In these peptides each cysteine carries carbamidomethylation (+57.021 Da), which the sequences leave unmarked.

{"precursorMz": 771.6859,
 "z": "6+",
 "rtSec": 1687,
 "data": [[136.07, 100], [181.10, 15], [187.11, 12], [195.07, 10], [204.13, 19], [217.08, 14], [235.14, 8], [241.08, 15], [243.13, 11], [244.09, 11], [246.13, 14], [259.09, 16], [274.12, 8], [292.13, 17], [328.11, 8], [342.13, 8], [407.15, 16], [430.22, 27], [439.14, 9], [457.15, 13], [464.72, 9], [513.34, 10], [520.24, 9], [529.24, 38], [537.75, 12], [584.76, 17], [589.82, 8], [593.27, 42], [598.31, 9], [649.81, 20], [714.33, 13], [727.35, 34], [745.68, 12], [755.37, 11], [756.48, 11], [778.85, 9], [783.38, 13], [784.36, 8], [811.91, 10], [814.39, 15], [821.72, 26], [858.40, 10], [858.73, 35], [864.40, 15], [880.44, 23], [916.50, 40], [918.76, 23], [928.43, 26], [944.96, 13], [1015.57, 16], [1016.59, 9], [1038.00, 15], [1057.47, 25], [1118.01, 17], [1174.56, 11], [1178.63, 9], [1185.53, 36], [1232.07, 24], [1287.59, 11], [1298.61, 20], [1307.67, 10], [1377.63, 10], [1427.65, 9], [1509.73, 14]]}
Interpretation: CIRPAESNEQIEETDVYQDLCWEHLSDEYVCSRPLVGK
Confidence in the match: 99%
Mods: only the fixed ones; Chemical formula: C197H302N54O69S3; Monoisotopic mass: 4624.0945 Da; Backbone bonds with an ion: 27 of 37; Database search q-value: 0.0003; Residues the ladder does not order: C1-I2, P4-A5, T14-V16, S26-D27, C31-R33, P34-V36, G37-K38
Peak identities: 136.07 [Y immonium], 187.11 [y2-17], 204.13 [y2], 217.08 [ES internal], 241.08 [EE-18 internal], 243.13 [IE internal], 244.09 [NE internal], 246.13 [a2], 259.09 [EE internal], 274.12 [b2], 292.13 [YQ internal], 407.15 [YQD internal], 430.22 [b3], 464.72 [b8^2], 513.34 [y5], 520.24 [b9-18^2], 529.24 [b9^2], 584.76 [b10-17^2], 589.82 [y10^2], 593.27 [b10^2], 598.31 [b5], 649.81 [b11^2], 714.33 [b12^2], 727.35 [b6], 745.68 [y18^3], 755.37 [y13^2], 778.85 [b13^2], 783.38 [y19^3], 811.91 [y14^2], 814.39 [b7], 821.72 [y20^3], 864.40 [y21^3], 880.44 [y15^2], 916.50 [y8], 918.76 [y22^3], 928.43 [b8], 944.96 [y16^2], 1015.57 [y9], 1038.00 [y17^2], 1057.47 [b9], 1118.01 [y18^2], 1174.56 [y19^2], 1178.63 [y10], 1185.53 [b10], 1232.07 [y20^2], 1287.59 [y21-17^2], 1298.61 [b11], 1307.67 [y11], 1377.63 [y22^2], 1427.65 [b12], 1509.73 [y13]

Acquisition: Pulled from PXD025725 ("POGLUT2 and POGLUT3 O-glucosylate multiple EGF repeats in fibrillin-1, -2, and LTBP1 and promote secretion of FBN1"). The material is from Homo sapiens. Recorded for this sample: strain: HEK293T; material: recombinant protein purified from conditioned medium; genotype: wild type; protein: LTBP1. Proteolytic enzyme: trypsin. Fragment spectra were generated by HCD and measured on Q Exactive.